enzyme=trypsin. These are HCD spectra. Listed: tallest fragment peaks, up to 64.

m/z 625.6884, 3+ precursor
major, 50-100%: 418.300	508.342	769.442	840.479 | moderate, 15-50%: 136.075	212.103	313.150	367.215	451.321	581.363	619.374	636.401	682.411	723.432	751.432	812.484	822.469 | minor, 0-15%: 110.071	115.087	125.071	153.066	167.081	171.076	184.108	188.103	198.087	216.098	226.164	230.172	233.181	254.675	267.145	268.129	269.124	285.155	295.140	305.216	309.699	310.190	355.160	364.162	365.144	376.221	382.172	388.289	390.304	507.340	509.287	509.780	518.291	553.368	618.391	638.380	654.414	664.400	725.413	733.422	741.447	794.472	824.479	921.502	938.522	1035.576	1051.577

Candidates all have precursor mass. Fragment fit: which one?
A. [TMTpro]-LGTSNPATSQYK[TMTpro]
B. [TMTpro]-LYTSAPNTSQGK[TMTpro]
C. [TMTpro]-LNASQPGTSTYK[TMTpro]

B; [TMTpro]-LYTSAPNTSQGK[TMTpro]. The counts of b and y ions that match are 3 for A, 16 for B and 3 for C.

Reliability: 99%
Explained peaks: 451.321 -> y1; 226.164 -> y1++; 508.342 -> y2; 254.675 -> y2++; 636.401 -> y3; 723.432 -> y4; 824.479 -> y5; 938.522 -> y6; 1035.576 -> y7; 518.291 -> y7++; 418.300 -> b1; 581.363 -> b2; 682.411 -> b3; 769.442 -> b4; 840.479 -> b5; 1051.577 -> b7; 618.391 -> y3-H2O; 619.374 -> y3-NH3; 310.190 -> y3-NH3++; 921.502 -> y6-NH3; 509.287 -> y7-H2O++; 509.780 -> y7-NH3++; 664.400 -> b3-H2O; 751.432 -> b4-H2O; 822.469 -> b5-H2O; 390.304 -> a1; 553.368 -> a2; 654.414 -> a3; 741.447 -> a4; 812.484 -> a5; 184.108 -> PN-CO internal; 188.103 -> NT-CO internal; 198.087 -> NT-H2O internal; 212.103 -> PN internal; 216.098 -> NT internal; 295.140 -> PNT-H2O internal; 313.150 -> PNT internal; 136.075 -> imm Y; 305.216 -> tag ion